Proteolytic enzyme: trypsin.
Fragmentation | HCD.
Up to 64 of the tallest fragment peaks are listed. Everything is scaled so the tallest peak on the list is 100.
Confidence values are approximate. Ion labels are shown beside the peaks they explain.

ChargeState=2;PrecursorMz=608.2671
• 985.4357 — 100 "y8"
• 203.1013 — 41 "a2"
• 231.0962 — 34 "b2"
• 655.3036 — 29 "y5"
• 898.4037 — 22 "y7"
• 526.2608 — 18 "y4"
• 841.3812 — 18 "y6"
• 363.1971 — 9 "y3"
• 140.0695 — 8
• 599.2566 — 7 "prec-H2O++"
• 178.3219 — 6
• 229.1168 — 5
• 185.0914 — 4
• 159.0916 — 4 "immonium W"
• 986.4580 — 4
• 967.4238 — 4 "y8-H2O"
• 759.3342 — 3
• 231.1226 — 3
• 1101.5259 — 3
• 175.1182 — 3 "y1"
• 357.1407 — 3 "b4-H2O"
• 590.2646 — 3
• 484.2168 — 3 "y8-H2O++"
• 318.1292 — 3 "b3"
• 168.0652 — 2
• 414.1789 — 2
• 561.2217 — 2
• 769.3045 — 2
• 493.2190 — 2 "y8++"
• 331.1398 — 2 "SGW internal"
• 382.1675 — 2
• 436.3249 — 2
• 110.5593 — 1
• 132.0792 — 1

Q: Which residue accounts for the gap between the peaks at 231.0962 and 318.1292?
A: Difference 87.0330, in line with serine (S) (residue mass 87.0320).

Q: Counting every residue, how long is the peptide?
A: Its length is 10 residues.

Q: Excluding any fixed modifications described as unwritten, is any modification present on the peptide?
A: No, nothing to report.

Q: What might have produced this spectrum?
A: TESGWEYSTR [99%]

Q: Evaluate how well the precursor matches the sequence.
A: The expected m/z is 608.2675, making the error -0.6 ppm.

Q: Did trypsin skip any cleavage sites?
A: Zero missed sites.

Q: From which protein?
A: 5'-3' exoribonuclease 1 (RHTO0S_03e09362g, A0A061ALG1, Rhodotorula toruloides), residues 1105 to 1114 (other genes whose proteins hold it: 2).

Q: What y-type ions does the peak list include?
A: y1, y3, y4, y5, y6, y7 and y8.